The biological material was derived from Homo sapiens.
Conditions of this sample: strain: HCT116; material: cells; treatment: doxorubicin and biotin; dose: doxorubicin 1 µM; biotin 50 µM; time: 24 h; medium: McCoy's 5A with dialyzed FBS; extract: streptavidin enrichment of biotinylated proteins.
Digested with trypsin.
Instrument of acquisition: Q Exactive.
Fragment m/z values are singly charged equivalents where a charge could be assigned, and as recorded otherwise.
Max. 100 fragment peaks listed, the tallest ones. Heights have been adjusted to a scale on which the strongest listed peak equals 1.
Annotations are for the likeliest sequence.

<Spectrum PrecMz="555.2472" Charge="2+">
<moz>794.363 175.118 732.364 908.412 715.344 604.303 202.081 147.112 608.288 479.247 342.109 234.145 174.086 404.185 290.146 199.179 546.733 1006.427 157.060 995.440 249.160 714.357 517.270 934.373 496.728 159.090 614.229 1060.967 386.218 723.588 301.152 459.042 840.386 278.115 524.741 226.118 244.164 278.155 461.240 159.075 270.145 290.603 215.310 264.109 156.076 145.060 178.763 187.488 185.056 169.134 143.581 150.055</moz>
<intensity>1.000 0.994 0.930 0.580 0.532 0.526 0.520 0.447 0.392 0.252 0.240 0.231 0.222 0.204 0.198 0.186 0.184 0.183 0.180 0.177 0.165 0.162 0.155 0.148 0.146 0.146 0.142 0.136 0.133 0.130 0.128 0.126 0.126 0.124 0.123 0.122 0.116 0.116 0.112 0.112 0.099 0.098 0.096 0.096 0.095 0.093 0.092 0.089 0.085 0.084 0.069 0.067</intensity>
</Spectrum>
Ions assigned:
147.112	y1 +K
234.145	y2 +S
479.247	y5 +SSA
608.288	y6 +E
794.363	y7 +W
908.412	y8 +N
995.440	y9 +S
202.081	b2 +NS
461.240	y5-H2O
185.056	b2-NH3
614.229	b5-NH3
174.086	a2
546.733	parent-NH3(2+)
159.090	imm. W
Best hit: NSNWESSASK (confidence 99%)
PTMs: none
Elemental formula: C45H68N14O19
Calculated monoisotopic mass: 1108.4785 Da
Explained intensity: 38%
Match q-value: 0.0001
Protein's organism: Homo sapiens
Residues whose order the peaks leave open: S6-A8
Probably co-isolated: ETM(ox)QSLNDR (2+), giving y1 175.118, y2 290.146, y3 404.185, y4 517.270, y5 604.303, y6 732.364